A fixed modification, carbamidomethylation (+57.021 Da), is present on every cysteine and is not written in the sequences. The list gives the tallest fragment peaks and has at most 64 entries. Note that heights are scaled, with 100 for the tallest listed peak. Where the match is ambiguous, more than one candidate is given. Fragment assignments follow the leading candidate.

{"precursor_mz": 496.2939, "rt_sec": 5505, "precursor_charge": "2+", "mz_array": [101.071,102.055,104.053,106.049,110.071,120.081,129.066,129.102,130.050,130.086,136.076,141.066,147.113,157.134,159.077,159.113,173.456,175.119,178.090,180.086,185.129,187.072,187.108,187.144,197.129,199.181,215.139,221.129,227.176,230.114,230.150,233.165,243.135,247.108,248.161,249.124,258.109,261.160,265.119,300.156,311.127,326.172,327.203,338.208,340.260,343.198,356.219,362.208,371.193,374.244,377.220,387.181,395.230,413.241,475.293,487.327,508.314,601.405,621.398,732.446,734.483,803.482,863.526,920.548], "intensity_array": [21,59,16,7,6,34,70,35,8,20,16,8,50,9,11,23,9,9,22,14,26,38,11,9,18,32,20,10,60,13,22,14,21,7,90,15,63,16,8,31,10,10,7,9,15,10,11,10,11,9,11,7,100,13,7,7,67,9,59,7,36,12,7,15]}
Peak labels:
y1 +K: 147.113
y2 +T: 248.161
y3 +F: 395.230
y4 +L: 508.314
y5 +L: 621.398
y6 +L: 734.483
y7 +E: 863.526
y8 +G: 920.548
b2 +AG: 129.066
b3 +E: 258.109
b4 +L: 371.193
y1-H2O: 129.102
y1-NH3: 130.086
y2-H2O: 230.150
y3-H2O: 377.220
a2: 101.071
a3: 230.114
a4: 343.198
GE-CO internal: 159.077
GE internal: 187.072
LL-CO internal: 199.181
EL-CO internal: 215.139
FT-CO internal: 221.129
LL internal: 227.176
LF-CO internal: 233.165
EL internal: 243.135
FT internal: 249.124
LF internal: 261.160
GEL internal: 300.156
ELL-H2O internal: 338.208
LLL internal: 340.260
ELL internal: 356.219
LFT internal: 362.208
LLF internal: 374.244
GELL internal: 413.241
LLFT internal: 475.293
LLLF internal: 487.327
Imm-E: 102.055
Imm-F: 120.081
Proposed peptide: AGELLLFTK [confident]
Mods: none
Elemental formula: C47H78N10O13
Calculated mass: 990.5750 Da
Matched intensity: 80%
Protein match: Uncharacterized protein (HMPREF0397_0366, D5RAY1)
Species: Fusobacterium nucleatum
Observed mass: 990.573 Da
Order taken from the database: none

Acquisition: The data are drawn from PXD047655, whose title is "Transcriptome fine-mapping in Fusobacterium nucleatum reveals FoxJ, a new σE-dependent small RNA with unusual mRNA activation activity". The sample under study is from Fusobacterium nucleatum subsp. nucleatum ATCC 23726. The sample: strain: ATCC 23726; material: cells; genome: NZ_CP028109.1. For digestion, trypsin was used. Instrument = Orbitrap Fusion; fragmentation = HCD.